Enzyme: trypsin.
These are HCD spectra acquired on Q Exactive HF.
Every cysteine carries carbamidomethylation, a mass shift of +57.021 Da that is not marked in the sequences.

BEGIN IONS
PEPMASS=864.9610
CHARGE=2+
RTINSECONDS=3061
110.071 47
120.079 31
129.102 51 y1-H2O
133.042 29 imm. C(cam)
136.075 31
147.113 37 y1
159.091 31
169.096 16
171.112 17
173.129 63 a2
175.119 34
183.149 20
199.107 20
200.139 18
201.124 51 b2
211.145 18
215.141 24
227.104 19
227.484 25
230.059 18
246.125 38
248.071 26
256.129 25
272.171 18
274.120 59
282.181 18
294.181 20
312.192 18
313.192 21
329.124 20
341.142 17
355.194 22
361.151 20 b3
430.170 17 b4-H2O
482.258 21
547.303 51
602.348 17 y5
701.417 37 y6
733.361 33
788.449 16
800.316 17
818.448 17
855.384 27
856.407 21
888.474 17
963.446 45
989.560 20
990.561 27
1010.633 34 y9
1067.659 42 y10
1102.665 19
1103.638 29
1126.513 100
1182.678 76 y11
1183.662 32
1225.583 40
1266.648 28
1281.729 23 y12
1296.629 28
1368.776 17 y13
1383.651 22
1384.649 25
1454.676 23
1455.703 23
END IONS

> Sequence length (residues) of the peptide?
It contains 16 residues.

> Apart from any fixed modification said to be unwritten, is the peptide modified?
Yes. To be listed: deamidation on N6.

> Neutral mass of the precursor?
A neutral mass of 1727.907 Da follows from (m/z − 1.00728) × 2.

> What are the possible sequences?
TVCSVN(+0.98)GPLVVLDQVK, probability 99%